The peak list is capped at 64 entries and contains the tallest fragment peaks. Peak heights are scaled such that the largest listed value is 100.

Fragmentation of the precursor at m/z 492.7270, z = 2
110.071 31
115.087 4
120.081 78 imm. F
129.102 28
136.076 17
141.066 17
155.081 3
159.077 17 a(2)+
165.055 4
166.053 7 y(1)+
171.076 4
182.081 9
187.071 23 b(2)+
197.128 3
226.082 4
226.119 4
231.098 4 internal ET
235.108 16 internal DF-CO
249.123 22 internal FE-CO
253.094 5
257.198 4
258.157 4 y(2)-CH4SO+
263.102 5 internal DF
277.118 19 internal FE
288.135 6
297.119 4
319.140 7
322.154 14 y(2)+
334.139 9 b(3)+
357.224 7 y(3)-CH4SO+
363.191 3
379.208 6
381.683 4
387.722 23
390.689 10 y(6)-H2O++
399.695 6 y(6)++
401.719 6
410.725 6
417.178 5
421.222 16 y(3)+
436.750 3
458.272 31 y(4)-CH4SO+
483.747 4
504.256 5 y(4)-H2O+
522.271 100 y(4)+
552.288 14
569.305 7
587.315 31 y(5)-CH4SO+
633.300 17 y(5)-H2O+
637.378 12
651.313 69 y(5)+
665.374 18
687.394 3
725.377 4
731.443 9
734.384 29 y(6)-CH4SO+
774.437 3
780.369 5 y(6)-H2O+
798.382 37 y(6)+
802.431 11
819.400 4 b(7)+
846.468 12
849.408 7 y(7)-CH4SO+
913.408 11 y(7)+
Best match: ADFETVRM[Oxidation] (99%)
Molecular formula: C41H65N11O15S; Intensity explained: 66%; Bond coverage: 7 of 7; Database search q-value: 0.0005; Protein match: Actin-related protein 2 (ACTR2, P61160); Protein positions: 208-215; Species: Homo sapiens; Neutral mass: 983.439 Da; Residues whose order the peaks leave open: none

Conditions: Sample organism: Homo sapiens. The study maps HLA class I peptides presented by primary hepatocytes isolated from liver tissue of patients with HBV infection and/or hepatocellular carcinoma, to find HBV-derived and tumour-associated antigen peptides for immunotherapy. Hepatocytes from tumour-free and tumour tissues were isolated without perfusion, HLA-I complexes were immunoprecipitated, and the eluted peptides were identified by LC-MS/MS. Sample details: extract: HLA-I bound peptides (immunoprecipitation). Enzyme field: none; sample not digested. Acquired on Orbitrap Fusion Lumos with HCD.